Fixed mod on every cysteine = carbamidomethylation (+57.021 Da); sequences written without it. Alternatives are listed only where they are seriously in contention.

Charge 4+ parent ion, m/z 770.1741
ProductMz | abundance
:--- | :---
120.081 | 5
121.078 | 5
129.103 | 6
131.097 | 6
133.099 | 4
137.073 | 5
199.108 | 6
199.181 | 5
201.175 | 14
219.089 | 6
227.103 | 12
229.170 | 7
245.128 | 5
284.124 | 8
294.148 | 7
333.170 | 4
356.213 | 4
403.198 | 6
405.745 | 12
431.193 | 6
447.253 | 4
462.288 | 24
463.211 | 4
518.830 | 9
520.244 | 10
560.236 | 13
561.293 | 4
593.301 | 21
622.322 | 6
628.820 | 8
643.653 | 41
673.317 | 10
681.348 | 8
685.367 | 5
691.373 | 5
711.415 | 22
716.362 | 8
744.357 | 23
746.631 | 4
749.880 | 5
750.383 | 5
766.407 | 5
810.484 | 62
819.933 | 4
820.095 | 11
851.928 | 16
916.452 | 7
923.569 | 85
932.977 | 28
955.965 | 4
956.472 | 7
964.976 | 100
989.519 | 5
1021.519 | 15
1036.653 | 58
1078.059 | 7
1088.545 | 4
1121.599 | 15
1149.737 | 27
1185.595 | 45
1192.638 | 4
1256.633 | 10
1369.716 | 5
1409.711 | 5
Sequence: KGALNVGAVLILPEGFELAPPDRISPEM(+15.99)K [0.99]
Mods: oxidation on M28
Formula: C139H229N35O41S
Theoretical neutral mass: 3076.6631 Da
Explained intensity: 84%
Cleavages seen: 14 of 28
From protein: Cytochrome f (petA, P56771)
Organism: Arabidopsis thaliana
Measured neutral mass: 3076.667 Da
Residues the ladder does not order: K1-A8, G15-F16, P21-S25, P26-E27, M28-K29
Fragment ions: 120.081 -> b3-H2O++ | 129.103 -> y1-H2O | 199.108 -> internal PE-CO | 227.103 -> internal PE | 284.124 -> internal PEG | 294.148 -> y2 | 356.213 -> b8++ | 405.745 -> b9++ | 431.193 -> internal PEGF | 462.288 -> b10++ | 518.830 -> b11++ | 520.244 -> y4 | 560.236 -> internal PEGFE | 561.293 -> y10-CH4SO++ | 593.301 -> y10++ | 628.820 -> y11++ | 643.653 -> y17+++ | 673.317 -> internal PEGFEL | 681.348 -> y18+++ | 685.367 -> y12++ | 711.415 -> b8 | 749.880 -> y13++ | 750.383 -> y13++ 13C | 810.484 -> b9 | 819.933 -> y15-CH4SO++ | 851.928 -> y15++ | 916.452 -> y16++ | 923.569 -> b10 | 932.977 -> y17-CH4SO++ | 955.965 -> y17-H2O++ | 956.472 -> y17-H2O++ 13C | 964.976 -> y17++ | 989.519 -> y18-CH4SO++ | 1021.519 -> y18++ | 1036.653 -> b11 | 1078.059 -> y19++ | 1088.545 -> y9 | 1121.599 -> y10-CH4SO | 1149.737 -> b12 | 1185.595 -> y10 | 1192.638 -> y11-CH4SO | 1256.633 -> y11 | 1369.716 -> y12

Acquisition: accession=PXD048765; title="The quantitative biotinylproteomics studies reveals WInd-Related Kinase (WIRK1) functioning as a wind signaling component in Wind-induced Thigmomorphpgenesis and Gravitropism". This sample is of Arabidopsis thaliana origin. Experimental condition: material: aerial parts; treatment: wind 4 m/s for 5 min; genotype: MKK1-TurboID transgenic. The mass spectrometer used for acquisition was Orbitrap Fusion Lumos.